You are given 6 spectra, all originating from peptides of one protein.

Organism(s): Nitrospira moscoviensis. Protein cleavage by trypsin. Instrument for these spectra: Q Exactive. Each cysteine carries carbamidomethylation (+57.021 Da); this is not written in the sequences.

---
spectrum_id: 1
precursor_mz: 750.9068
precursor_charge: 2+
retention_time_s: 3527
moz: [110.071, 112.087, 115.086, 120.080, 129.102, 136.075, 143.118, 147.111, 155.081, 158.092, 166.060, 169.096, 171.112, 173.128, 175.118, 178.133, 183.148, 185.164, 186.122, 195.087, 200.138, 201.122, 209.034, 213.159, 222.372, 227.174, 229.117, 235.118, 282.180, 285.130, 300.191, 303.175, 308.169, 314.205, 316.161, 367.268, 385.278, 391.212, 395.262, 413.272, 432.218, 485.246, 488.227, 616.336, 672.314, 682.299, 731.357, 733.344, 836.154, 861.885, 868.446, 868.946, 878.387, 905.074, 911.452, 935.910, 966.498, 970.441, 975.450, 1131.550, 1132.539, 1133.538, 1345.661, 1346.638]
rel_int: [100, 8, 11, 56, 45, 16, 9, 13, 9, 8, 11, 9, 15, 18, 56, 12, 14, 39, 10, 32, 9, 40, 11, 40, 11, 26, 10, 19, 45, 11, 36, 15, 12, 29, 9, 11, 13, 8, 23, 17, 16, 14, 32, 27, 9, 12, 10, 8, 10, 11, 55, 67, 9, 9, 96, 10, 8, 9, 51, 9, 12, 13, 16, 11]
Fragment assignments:
175.118  y1+ +R
616.336  y6+
731.357  y7+ +D
878.387  y8+ +M[+15.9949]
975.450  y9+ +P
488.227  y9++
213.159  b2+ +IV
300.191  b3+ +S
413.272  b4+ +L
158.092  y1-NH3+
911.452  y9-CH4SO+
282.180  b3-H2O+
395.262  b4-H2O+
185.164  a2+
385.278  a4+
314.205  SLL internal
112.087  Imm-R-NH3
Leading candidate: IVSLLPM[+15.9949]DSGPVTR
Probability correct: 0.99
Not ruled out: none

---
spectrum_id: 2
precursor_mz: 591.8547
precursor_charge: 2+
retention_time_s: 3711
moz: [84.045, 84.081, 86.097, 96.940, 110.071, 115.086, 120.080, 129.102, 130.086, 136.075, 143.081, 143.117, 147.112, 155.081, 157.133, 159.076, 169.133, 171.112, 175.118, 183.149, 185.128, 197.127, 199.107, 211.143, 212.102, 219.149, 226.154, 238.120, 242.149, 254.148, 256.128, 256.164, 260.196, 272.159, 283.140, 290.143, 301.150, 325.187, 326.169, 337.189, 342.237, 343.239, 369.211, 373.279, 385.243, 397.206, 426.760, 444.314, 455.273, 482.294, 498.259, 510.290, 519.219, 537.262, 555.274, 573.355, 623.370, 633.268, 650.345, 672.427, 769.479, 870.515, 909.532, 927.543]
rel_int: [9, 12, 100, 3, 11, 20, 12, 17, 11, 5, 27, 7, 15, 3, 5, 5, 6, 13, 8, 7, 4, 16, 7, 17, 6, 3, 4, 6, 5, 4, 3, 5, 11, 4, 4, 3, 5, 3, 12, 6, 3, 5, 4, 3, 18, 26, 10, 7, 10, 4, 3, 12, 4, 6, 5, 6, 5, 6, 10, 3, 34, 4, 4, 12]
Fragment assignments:
147.112  y1+ +K
260.196  y2+ +L
373.279  y3+ +I
444.314  y4+ +A
573.355  y5+ +E
672.427  y6+ +V
769.479  y7+ +P
385.243  y7++
870.515  y8+ +T
927.543  y9+ +G
143.081  b2+ +AA
256.164  b3+ +L
129.102  y1-H2O+
130.086  y1-NH3+
426.760  y8-H2O++
909.532  y9-H2O+
455.273  y9-H2O++
115.086  a2+
143.117  LG-CO internal
157.133  AL-CO internal
159.076  GT internal
169.133  PV-CO internal
171.112  LG internal
185.128  AL internal
197.127  PV internal
199.107  TP internal
242.149  ALG internal
254.148  LGT-H2O internal
256.128  GTP internal
272.159  LGT internal
326.169  PVE internal
369.211  LGTP internal
397.206  PVEA internal
510.290  PVEAI internal
623.370  PVEAIL internal
84.045  Imm-E-H2O
84.081  Imm-K-NH3
86.097  Imm-L/I
Leading candidate: AALGTPVEAILK
Probability correct: 0.99
Not ruled out: none

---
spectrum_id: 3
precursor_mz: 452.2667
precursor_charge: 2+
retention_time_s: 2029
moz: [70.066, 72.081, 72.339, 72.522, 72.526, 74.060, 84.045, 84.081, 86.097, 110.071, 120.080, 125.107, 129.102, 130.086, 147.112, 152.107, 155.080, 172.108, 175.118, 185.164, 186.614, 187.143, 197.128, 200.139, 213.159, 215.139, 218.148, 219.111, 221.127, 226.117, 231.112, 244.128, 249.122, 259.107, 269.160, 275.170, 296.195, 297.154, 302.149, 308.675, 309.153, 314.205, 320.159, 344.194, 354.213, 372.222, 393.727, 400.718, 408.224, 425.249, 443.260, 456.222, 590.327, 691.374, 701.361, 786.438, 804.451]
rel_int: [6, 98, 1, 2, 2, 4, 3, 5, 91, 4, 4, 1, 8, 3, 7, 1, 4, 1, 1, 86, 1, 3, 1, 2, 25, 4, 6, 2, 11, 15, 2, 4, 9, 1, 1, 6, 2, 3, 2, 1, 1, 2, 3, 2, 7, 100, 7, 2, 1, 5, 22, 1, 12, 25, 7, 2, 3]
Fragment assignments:
147.112  y1+ +K
218.148  y2+ +A
275.170  y3+ +G
372.222  y4+ +P
186.614  y4++
443.260  y5+ +A
590.327  y6+ +F
691.374  y7+ +T
804.451  y8+ +L
213.159  b2+ +VL
314.205  b3+ +T
129.102  y1-H2O+
130.086  y1-NH3+
200.139  y2-H2O+
354.213  y4-H2O+
393.727  y8-H2O++
296.195  b3-H2O+
185.164  a2+
155.080  PG internal
187.143  LT-CO internal
197.128  LT-H2O internal
215.139  LT internal
219.111  FA internal
221.127  TF-CO internal
226.117  APG internal
231.112  TF-H2O internal
249.122  TF internal
297.154  APGA internal
302.149  TFA-H2O internal
320.159  TFA internal
70.066  Imm-P
72.081  Imm-V
74.060  Imm-T
84.081  Imm-K-NH3
86.097  Imm-L/I
120.080  Imm-F
Leading candidate: VLTFAPGAK
Probability correct: 0.99
Not ruled out: none

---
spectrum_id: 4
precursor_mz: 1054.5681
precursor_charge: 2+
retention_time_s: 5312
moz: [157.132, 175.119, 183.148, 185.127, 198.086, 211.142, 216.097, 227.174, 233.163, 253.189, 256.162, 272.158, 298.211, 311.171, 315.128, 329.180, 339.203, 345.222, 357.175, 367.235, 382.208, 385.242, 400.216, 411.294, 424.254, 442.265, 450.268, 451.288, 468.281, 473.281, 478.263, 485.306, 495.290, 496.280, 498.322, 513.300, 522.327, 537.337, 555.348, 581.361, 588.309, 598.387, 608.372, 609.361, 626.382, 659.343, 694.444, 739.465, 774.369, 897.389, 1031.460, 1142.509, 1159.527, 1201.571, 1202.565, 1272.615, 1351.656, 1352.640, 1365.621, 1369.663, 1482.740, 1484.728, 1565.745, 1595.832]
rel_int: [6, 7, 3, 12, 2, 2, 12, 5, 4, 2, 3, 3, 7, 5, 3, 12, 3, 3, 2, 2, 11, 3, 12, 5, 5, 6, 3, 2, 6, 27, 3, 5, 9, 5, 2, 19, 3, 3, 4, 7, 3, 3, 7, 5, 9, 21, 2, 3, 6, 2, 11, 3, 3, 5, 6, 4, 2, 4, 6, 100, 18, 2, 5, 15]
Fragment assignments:
175.119  y1+ +R
345.222  y3+ +AV
473.281  y4+ +Q
588.309  y5+ +D
659.343  y6+ +A
774.369  y7+ +D
1031.460  y10+ +GAE
1159.527  y11+ +Q
1272.615  y12+ +L
1369.663  y13+ +P
1482.740  y14+ +L
1595.832  y15+ +L
185.127  b2+ +AL
272.158  b3+ +S
400.216  b4+ +Q
513.300  b5+ +I
626.382  b6+ +L
739.465  b7+ +L
1142.509  y11-NH3+
1351.656  y13-H2O+
1352.640  y13-NH3+
382.208  b4-H2O+
495.290  b5-H2O+
608.372  b6-H2O+
609.361  b6-NH3+
157.132  a2+
485.306  a5+
598.387  a6+
183.148  LP-CO internal
198.086  SQ-H2O internal
211.142  LP internal
216.097  SQ internal
227.174  IL internal
311.171  LSQ-H2O internal
315.128  ADQ internal
329.180  LSQ internal
339.203  PLQ internal
442.265  LSQI internal
Leading candidate: ALSQILLPLQGAEDADQAVR
Probability correct: 0.99
Not ruled out: none

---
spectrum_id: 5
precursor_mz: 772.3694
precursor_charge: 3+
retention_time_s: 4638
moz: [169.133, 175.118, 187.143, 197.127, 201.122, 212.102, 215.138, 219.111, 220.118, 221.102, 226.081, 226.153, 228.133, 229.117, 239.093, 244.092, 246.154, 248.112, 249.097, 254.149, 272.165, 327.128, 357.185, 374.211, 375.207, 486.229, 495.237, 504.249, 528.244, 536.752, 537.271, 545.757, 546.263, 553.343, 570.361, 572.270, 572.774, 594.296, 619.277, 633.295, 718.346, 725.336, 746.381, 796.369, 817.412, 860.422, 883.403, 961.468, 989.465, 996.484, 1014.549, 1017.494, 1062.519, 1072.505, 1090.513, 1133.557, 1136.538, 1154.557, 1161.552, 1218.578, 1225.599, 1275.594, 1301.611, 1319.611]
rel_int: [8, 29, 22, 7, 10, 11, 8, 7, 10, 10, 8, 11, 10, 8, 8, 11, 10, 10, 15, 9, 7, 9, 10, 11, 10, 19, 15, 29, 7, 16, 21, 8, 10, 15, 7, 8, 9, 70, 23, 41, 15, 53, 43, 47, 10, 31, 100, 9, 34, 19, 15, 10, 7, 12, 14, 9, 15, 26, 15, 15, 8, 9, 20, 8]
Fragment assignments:
175.118  y1+ +R
246.154  y2+ +A
374.211  y3+ +Q
537.271  y4+ +Y
594.296  y5+ +G
725.336  y6+ +M
796.369  y7+ +A
883.403  y8+ +S
996.484  y9+ +L
1154.557  y11+ +GT
1225.599  y12+ +A
357.185  b3+ +RAE
486.229  b4+ +E
633.295  b5+ +F
746.381  b6+ +L
860.422  b7+ +N
989.465  b8+ +E
495.237  b8++
1090.513  b9+ +T
545.757  b9++
1161.552  b10+ +A
1218.578  b11+ +G
1319.611  b12+ +T
1136.538  y11-H2O+
1072.505  b9-H2O+
536.752  b9-H2O++
572.270  b10-H2O++
1301.611  b12-H2O+
961.468  a8+
1062.519  a9+
1133.557  a10+
187.143  TL-CO internal
197.127  TL-H2O internal
201.122  LS internal
215.138  TL internal
226.081  NE-H2O internal
228.133  LN internal
244.092  NE internal
546.263  b9++ iso1
572.774  b10-H2O++ iso1
Leading candidate: RAEEFLNETAGTLSAMGYQAR
Probability correct: 0.99
Not ruled out: none

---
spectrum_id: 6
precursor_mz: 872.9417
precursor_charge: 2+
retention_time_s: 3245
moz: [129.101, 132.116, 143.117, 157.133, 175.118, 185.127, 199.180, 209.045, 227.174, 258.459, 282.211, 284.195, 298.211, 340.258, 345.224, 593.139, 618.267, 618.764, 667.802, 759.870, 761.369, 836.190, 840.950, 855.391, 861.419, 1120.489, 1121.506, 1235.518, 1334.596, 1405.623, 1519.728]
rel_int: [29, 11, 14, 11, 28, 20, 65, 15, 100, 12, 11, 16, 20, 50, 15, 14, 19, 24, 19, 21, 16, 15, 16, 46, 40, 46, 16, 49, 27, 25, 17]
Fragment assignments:
175.118  y1+ +R
345.224  y3+ +AV
861.419  y7+
1120.489  y10+ +GSD
1235.518  y11+ +D
618.267  y11++
1334.596  y12+ +V
667.802  y12++
1405.623  y13+ +A
759.870  y14++ +L
227.174  b2+ +IL
340.258  b3+ +L
199.180  a2+
157.133  LA-CO internal
185.127  LA internal
284.195  LAV internal
298.211  LLA internal
618.764  y11++ iso1
Leading candidate: ILLAVDGSDHSYEAVR
Probability correct: 0.99
Not ruled out: none

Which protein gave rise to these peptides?
Putative Universal stress protein (NITMOv2_3831, A0A0K2GGY3).

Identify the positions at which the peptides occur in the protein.
ILLAVDGSDHSYEAVR (3-18), IVSLLPMDSGPVTR (72-85), VLTFAPGAK (130-138), ALSQILLPLQGAEDADQAVR (147-166), RAEEFLNETAGTLSAMGYQAR (209-229), AALGTPVEAILK (232-243).

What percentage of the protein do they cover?
92 out of 287 residues (32%).